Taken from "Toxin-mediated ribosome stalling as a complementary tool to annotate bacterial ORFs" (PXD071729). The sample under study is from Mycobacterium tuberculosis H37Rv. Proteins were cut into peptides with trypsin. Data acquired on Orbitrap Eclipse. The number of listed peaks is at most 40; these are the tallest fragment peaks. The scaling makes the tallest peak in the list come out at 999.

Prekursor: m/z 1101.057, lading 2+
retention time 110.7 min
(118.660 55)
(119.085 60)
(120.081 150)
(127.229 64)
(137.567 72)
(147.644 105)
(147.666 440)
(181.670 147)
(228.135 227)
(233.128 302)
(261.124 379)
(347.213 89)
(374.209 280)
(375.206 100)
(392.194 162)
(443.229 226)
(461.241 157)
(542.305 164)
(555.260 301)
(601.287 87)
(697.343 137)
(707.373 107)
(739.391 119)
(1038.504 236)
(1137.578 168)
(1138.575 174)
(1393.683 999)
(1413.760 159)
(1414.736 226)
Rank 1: AVGAFGGIDYLVNNAAIYGGMK [good, 90%]
Mods: none
Formula: C100H153N25O29S
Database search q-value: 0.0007
Protein match: Uncharacterized oxidoreductase Rv0769 (Rv0769, P9WGQ9)
Species: Mycobacterium tuberculosis
Measured neutral mass: 2200.099 Da
Stretches of unproven order: A1-G3, A4-D9, Y10-L11, N13-A15, A16-I17, G19-K22
What each peak is: {"y4": 392.194, "y5": 555.260, "y7": 739.391, "y10": 1038.504, "y11": 1137.578, "y13^2": 707.373, "b3": 228.135, "y2-NH3": 261.124, "int. VGAF": 375.206, "imm(F)": 120.081, "y11 M+1": 1138.575}